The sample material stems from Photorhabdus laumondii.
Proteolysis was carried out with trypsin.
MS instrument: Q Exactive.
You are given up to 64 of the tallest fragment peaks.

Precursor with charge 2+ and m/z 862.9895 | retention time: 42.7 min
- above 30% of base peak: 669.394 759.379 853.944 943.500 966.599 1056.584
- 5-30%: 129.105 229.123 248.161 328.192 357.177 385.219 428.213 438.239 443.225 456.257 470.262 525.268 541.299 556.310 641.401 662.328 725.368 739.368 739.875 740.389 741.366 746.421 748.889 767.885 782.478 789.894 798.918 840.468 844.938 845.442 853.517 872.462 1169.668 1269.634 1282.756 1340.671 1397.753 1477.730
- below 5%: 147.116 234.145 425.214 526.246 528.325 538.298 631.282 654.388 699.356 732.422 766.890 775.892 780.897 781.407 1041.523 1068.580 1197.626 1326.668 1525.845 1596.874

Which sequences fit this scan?
KAGADLIIAIPHSGFSK
Probability: 99%

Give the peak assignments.
mz,ion
129.105,y_1-H2O
229.123,internal-DL
234.145,y_2
357.177,internal-GADL
425.214,b_5-H2O
438.239,y_4
443.225,b_5
525.268,y_5
526.246,internal-PHSGF
538.298,b_6-H2O
556.310,b_6
641.401,a_7
662.328,y_6
669.394,b_7
741.366,y_7-H2O
746.421,b_15(2+)
759.379,y_7
782.478,b_8
853.517,b_9
872.462,y_8
943.500,y_9
966.599,b_10
1056.584,y_10
1169.668,y_11
1282.756,y_12
1525.845,y_15
1596.874,y_16

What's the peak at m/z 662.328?
The peak at m/z 662.328 is y_6: the last 6 residues (HSGFSK), charge 1+.